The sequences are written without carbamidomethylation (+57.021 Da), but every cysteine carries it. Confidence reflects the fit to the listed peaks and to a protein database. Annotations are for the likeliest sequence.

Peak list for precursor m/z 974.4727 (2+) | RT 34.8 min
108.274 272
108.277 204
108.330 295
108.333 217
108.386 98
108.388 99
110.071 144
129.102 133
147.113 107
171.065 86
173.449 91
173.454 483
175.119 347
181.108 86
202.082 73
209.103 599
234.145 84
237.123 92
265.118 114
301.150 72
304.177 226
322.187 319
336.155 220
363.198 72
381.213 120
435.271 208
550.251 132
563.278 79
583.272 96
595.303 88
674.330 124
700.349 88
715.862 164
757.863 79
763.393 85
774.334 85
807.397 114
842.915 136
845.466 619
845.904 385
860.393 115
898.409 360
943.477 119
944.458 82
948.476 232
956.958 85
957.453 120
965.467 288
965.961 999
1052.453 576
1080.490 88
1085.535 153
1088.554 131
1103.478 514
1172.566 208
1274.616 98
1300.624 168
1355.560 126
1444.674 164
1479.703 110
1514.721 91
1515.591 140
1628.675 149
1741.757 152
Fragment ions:
175.119 y_1
845.466 y_7
1088.554 y_10
1274.616 y_12
715.862 y_13^2
845.904 y_15^2
674.330 b_5
860.393 b_7
1103.478 b_10
774.334 b_14^2
965.467 precursor-H2O^2
965.961 precursor-NH3^2
What it could be:
1. KEMERGEAGDNCGILLR, 90%
Molecular formula: C78H134N26O28S2 | Precursor error: +0.3 ppm | Share of listed intensity explained: 31% | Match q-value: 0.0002 | Source protein: Elongation factor Tu (tuf, A0AA86DX87) | Species: Sulfurospirillum multivorans
Further peaks fit a co-eluting peptide: HAIICSTDPNEESDFSK [z=2] - y_1 147.113, b_2 209.103, y_2 234.145, b_3 322.187, y_3 381.213, b_4 435.271, y_5 583.272, b_5 595.303, b_8 898.409, y_9 1052.453, y_12 1355.560, y_13 1515.591, y_14 1628.675, y_15 1741.757

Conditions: The study's record names Sulfurospirillum multivorans and Sulfurospirillum cavolei NBRC 109482. Recorded for this sample: material: cells; extract: crude extract, short SDS gel cleanup. Protein cleavage by trypsin. Instrument: Orbitrap Fusion, HCD.